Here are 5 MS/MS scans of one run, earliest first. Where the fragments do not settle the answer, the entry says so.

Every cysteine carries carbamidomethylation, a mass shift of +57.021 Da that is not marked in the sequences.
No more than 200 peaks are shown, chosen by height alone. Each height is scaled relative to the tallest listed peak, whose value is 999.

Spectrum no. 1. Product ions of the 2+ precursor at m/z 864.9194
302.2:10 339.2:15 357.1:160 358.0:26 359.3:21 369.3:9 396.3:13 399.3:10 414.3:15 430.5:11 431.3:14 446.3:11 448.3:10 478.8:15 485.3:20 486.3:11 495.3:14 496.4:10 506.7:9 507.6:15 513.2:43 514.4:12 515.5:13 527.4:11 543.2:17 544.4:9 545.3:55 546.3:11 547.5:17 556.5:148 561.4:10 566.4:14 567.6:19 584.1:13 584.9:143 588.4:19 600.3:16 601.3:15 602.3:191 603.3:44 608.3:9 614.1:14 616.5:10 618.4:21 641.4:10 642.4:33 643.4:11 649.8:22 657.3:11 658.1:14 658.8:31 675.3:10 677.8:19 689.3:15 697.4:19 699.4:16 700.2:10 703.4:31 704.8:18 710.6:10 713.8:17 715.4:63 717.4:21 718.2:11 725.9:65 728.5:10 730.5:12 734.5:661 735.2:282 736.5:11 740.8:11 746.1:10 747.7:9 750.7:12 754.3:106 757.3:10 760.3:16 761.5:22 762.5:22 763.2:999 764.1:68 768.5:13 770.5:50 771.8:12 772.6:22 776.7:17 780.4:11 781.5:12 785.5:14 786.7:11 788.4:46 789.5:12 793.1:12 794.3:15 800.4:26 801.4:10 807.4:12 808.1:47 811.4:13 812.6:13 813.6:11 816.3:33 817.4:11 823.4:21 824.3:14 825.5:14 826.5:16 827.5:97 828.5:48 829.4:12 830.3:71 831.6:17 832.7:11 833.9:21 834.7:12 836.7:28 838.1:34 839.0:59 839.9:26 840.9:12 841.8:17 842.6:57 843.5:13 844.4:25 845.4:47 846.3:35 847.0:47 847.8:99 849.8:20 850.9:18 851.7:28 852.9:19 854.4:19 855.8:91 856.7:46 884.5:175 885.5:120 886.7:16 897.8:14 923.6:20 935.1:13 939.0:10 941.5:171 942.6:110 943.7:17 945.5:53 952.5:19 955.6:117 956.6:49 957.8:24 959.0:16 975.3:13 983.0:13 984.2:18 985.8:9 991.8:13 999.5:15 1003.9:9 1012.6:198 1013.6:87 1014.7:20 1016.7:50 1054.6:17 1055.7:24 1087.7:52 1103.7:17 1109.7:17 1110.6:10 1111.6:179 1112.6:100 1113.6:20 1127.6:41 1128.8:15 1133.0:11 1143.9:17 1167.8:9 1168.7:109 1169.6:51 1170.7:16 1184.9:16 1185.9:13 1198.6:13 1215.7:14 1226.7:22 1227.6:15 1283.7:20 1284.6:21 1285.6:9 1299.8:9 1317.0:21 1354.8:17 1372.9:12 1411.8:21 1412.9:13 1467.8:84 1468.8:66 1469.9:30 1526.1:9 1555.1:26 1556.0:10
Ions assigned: no assignments
Plausible peptides: unassigned

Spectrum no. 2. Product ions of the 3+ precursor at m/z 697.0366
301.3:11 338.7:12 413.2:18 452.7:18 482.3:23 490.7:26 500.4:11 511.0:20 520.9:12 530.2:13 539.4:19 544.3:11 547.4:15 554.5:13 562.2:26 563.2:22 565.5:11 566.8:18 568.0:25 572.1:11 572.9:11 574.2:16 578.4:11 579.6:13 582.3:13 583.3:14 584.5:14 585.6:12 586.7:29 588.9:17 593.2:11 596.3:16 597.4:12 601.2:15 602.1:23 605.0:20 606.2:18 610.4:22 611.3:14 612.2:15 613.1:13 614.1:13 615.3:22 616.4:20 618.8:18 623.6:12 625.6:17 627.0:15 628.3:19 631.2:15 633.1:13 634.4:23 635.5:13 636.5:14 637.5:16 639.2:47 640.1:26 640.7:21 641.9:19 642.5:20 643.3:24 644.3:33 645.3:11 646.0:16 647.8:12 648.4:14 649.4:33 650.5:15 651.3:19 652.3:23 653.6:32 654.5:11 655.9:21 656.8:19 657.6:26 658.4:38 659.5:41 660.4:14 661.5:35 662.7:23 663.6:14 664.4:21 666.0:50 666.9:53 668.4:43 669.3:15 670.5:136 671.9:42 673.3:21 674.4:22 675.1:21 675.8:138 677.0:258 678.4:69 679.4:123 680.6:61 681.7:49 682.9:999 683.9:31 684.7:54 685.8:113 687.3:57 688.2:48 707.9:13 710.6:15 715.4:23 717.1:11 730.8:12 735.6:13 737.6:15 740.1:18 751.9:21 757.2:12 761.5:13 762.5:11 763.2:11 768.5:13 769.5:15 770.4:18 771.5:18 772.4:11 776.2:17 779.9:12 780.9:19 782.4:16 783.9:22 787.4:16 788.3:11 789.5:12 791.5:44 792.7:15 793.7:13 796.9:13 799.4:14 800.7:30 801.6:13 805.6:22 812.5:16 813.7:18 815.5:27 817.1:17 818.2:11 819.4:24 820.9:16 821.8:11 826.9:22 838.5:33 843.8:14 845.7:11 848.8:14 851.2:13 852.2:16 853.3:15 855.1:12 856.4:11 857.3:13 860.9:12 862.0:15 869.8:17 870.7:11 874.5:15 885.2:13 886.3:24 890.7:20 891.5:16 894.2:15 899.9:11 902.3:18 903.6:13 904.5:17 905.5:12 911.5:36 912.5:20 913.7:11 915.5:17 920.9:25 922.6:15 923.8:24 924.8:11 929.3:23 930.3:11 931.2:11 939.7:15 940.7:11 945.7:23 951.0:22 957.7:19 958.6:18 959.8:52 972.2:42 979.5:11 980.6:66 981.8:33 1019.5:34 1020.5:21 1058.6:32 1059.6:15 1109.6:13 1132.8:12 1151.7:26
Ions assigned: 791.5: y6+, 1019.5: y8+ +DI, 792.7: y6+ isotope, 1020.5: y8+ isotope
Plausible peptides: {"K[Carbamyl]ASEKLLGSIDIDHTQYK": 0.65, "[Carbamyl]-KASEKLLGSIDIDHTQYK": 0.10, "KASEK[Carbamyl]LLGSIDIDHTQYK": 0.05, "anything else": 0.20}
The fragments leave the site open.

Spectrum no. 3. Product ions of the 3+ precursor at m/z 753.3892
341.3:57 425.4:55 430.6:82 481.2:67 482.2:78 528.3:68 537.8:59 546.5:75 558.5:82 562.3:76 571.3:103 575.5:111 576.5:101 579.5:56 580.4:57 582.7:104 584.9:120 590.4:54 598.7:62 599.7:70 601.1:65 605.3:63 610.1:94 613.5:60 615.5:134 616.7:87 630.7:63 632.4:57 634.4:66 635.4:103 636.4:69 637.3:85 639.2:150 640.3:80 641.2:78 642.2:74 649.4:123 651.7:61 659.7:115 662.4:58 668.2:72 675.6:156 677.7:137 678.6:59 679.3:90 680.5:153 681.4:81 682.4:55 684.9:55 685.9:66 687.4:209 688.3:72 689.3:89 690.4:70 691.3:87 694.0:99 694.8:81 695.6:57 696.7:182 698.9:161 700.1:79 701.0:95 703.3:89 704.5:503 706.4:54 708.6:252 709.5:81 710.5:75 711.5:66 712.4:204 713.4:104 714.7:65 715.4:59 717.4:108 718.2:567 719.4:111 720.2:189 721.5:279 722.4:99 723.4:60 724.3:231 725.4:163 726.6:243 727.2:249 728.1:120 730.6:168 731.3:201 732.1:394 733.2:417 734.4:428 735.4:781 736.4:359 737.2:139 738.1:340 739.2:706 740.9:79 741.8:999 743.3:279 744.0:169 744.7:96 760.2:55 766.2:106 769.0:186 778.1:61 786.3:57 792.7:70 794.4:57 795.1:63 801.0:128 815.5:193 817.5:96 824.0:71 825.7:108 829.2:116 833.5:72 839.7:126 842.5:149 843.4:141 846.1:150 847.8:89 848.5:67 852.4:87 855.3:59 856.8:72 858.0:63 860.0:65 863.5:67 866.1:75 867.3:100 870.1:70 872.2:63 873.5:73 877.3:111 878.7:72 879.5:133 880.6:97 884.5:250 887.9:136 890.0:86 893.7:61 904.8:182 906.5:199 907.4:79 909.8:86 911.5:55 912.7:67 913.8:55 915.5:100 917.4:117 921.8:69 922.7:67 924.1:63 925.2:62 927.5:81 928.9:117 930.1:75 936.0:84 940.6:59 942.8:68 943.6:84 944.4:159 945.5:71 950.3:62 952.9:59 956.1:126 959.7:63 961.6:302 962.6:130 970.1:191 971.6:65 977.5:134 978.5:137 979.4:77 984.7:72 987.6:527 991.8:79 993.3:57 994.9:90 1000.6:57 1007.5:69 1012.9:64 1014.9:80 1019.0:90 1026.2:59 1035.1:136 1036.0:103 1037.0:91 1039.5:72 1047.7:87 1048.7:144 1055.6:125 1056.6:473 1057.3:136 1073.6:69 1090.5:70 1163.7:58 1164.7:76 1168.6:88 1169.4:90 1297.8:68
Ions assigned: 575.5: y4+, 704.5: y5+ +E, 817.5: y6+ +L, 904.8: y7+ +S, 961.6: y8+ +G, 717.4: y12++, 726.6: b6+, 825.7: b7+ +V, 940.6: b8+ +D, 1055.6: b9+ +D, 1168.6: b10+ +L, 584.9: b10++, 1297.8: b11+ +E, 721.5: b13++ +GS, 842.5: b15++ +LE, 906.5: b16++ +Q, 1056.6: b18++ +EK[Carbamyl], 962.6: y8+ isotope
Plausible peptides: {"VKLEQQVDDLEGSLEQEK[Carbamyl]K": 0.85, "anything else": 0.15}

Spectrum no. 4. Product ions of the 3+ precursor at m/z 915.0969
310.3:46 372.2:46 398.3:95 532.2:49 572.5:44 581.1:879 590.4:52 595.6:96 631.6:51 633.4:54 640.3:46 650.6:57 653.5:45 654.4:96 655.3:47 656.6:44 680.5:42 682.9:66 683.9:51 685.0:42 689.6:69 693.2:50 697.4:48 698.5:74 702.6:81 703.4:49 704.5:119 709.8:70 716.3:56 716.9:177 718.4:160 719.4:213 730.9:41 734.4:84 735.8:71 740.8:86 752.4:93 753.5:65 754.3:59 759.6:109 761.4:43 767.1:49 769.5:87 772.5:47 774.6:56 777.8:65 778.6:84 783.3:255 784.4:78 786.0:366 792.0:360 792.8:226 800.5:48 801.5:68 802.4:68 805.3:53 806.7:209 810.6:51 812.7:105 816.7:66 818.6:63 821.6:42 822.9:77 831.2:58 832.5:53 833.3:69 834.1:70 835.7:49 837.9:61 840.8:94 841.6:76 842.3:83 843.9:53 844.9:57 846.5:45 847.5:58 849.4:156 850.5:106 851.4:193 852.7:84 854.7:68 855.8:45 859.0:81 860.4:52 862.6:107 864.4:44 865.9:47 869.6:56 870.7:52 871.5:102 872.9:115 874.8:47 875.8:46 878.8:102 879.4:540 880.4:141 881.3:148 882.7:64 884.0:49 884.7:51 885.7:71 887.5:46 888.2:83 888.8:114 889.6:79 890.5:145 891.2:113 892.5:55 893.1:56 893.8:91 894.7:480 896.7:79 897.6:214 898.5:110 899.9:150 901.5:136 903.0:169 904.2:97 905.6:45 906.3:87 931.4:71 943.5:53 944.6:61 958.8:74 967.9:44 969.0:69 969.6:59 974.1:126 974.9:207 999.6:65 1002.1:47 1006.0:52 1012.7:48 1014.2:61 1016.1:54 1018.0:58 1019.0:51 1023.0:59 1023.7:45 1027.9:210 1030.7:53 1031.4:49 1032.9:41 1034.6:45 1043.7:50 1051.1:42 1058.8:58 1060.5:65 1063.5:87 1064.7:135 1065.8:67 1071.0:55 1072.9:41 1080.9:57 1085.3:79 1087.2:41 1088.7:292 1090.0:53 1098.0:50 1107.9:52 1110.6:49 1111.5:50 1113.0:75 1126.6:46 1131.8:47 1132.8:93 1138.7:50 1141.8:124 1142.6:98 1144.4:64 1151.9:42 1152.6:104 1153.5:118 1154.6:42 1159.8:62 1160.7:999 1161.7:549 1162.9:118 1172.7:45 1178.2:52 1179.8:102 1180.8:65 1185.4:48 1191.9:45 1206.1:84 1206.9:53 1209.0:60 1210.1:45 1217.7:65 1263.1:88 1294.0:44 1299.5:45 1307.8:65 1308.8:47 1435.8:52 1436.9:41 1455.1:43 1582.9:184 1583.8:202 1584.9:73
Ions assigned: 310.3: y2+ +YK, 752.4: y7+, 851.4: y8+ +V, 1063.5: y10+ +PD, 1160.7: y11+ +P, 581.1: y11++, 1307.8: y12+ +F, 654.4: y12++, 734.4: b6+, 862.6: b7+ +K, 1583.8: b13+, 792.0: b13++, 1161.7: y11+ isotope, 1308.8: y12+ isotope, 1584.9: b13+ isotope
Plausible peptides: {"FSQEEIKN[Deamidated]MWAAFPPDVGGNVDYK": 0.40, "FSQEEIKNMWAAFPPDVGGNVDYK picked at isotope +1": 0.20, "FSQ[Deamidated]EEIKNMWAAFPPDVGGNVDYK": 0.10, "FSQEEIKNMWAAFPPDVGGN[Deamidated]VDYK": 0.05, "anything else": 0.25}

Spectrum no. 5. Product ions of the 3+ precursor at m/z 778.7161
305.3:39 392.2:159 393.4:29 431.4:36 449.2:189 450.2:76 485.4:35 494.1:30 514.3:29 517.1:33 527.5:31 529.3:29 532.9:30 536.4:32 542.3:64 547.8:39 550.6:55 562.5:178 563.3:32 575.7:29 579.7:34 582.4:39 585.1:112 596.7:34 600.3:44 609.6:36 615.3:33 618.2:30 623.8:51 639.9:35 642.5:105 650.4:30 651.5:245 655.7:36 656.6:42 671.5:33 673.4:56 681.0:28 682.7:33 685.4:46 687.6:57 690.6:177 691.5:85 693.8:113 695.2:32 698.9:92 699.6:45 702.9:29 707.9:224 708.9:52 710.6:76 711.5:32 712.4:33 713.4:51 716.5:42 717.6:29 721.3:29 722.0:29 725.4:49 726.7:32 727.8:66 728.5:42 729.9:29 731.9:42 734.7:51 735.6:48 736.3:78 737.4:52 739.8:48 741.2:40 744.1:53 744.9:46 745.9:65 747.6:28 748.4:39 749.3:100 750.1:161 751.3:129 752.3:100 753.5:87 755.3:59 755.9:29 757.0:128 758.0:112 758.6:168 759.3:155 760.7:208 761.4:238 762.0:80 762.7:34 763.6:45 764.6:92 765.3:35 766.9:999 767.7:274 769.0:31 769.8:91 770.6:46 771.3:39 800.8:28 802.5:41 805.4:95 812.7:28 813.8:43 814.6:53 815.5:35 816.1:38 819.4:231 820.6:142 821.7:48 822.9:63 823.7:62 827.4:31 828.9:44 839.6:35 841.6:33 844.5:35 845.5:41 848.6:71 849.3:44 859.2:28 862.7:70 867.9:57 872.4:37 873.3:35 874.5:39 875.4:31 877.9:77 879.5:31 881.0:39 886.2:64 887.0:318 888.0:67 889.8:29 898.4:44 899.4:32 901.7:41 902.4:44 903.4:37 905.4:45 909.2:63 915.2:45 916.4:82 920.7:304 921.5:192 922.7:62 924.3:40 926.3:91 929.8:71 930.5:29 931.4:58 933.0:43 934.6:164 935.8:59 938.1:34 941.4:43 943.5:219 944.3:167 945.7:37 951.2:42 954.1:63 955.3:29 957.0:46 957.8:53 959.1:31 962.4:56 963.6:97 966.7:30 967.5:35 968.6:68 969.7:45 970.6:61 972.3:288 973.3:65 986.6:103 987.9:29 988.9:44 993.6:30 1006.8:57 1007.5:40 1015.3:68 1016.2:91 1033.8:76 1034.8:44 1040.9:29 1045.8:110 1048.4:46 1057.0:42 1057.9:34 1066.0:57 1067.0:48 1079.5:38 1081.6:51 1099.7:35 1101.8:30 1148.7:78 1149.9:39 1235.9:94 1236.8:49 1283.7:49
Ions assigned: 305.3: y3+ +TGK, 392.2: y4+ +S, 449.2: y5+ +G, 562.5: y6+ +L, 690.6: y7+ +Q, 819.4: y8+ +E, 920.7: y9+ +T, 1148.7: y11+ +DL, 1235.9: y12+ +S, 986.6: b8+, 651.5: b11++ +ISD, 707.9: b12++ +L, 758.6: b13++ +T, 887.0: b15++ +EQ, 943.5: b16++ +L, 972.3: b17++ +G, 585.1: b10-H2O++, 642.5: b11-H2O++, 934.6: b16-H2O++, 450.2: y5+ isotope, 563.3: y6+ isotope, 691.5: y7+ isotope, 820.6: y8+ isotope, 921.5: y9+ isotope, 1149.9: y11+ isotope, 1236.8: y12+ isotope
Plausible peptides: {"ENKN[Deamidated]LQEEISDLTEQLGSTGK": 0.50, "EN[Deamidated]KNLQEEISDLTEQLGSTGK": 0.35, "ENKNLQ[Deamidated]EEISDLTEQLGSTGK": 0.10}
The fragments leave the site open.

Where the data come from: Taxon: Mus musculus. Proteomic study of mouse soleus muscle under altered gravity (spaceflight, hypergravity and hindlimb unloading) to find gravity-responsive proteins linked to muscle and bone loss. Muscles from male C57BL/6J mice were analysed against matched controls, and soluble and insoluble protein fractions appear to have been measured separately. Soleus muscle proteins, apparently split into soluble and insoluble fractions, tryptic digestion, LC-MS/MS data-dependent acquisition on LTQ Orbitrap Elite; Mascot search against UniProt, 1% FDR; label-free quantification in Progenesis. The digestion used trypsin. Peptides were fragmented with CID and the spectra were recorded on LTQ Orbitrap Elite. Fragment tolerance: 0.5 m/z.